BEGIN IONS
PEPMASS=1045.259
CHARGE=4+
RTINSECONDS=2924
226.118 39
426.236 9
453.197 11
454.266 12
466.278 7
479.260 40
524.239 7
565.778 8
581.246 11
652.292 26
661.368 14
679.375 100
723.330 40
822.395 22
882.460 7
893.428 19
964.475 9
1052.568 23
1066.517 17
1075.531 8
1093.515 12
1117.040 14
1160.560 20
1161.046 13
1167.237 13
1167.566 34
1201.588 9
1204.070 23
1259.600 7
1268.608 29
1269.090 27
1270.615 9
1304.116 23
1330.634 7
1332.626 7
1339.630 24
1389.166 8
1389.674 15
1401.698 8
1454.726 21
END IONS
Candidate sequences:
  VTPQPGVPPEEAGAAVAAESSTGTW(+31.99)TTVWTDGLTSLDRYK, 35%
  something unlisted, 65%
Observed mass: 4177.007 Da
Assigned peaks:
679.375 b7
479.260 internal PQPGV
226.118 internal PQ
1167.566 y33^3 M+1
1268.608 y22^2
1339.630 y24^2
1204.070 y21^2
1304.116 y23^2
1052.568 y9
1454.726 y12
1160.560 y20^2
893.428 y24^3
1066.517 y18^2
1389.674 y25^2 M+1
661.368 b7-H2O
1117.040 y19^2
1167.237 y33^3
453.197 internal PPEE
426.236 b4
1389.166 y25^2
1401.698 b15
466.278 y3
524.239 internal PPEEA
1259.600 y22-H2O^2
1330.634 y24-H2O^2
882.460 y7

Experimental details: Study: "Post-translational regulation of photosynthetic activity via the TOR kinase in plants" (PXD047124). Organism of origin: Nicotiana benthamiana. Experimental condition: material: leaf; treatment: AZD-8055 (TOR inhibitor); dose: 10 µM. Digestion enzyme: trypsin. Fragmentation: HCD; instrument: Q Exactive.